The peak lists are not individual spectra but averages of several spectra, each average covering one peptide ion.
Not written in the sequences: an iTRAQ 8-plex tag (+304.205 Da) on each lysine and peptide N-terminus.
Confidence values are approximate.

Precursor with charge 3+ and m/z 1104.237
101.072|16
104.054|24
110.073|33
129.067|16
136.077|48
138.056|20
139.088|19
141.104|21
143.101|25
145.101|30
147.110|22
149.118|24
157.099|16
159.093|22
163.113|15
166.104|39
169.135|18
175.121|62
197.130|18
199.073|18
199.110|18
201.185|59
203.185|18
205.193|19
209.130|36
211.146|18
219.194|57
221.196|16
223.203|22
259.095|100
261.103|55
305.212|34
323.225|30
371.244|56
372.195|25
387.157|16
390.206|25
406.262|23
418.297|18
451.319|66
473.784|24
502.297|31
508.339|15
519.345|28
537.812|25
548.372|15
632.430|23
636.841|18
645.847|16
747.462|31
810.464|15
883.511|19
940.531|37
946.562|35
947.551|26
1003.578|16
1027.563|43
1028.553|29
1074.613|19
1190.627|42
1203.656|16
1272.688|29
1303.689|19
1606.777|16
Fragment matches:
175.121  y1 +R
371.244  y3 +PV
883.511  y8
940.531  y9 +G
1027.563  y10 +S
1190.627  y11 +Y
1303.689  y12 +L
1606.777  y15 +GDM
406.262  b1 +T
519.345  b2 +I
632.430  b3 +L
747.462  b4 +D
946.562  b6 +QA
1003.578  b7 +G
1074.613  b8 +A
1203.656  b9 +E
1272.688  b10-H2O
101.072  Imm-Q
104.054  Imm-M
136.077  Imm-Y
305.212  tag ion
947.551  b6 13C
1028.553  y10 13C
Possible peptides: {"TILDQAGAESLLGMGDMLYSGPNSTLPVR": 0.99}
Monoisotopic mass: 3309.6892 Da
Matched intensity: 38%
Bond coverage: 16 of 28
Protein: DNA translocase FtsK (ftsK, P46889)
Protein positions: 1188-1216
Stretches of unproven order: Q5-A6, S10-M14, G15-M17, P22-L26, P27-V28

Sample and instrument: Origin (species): Escherichia coli. These are HCD spectra.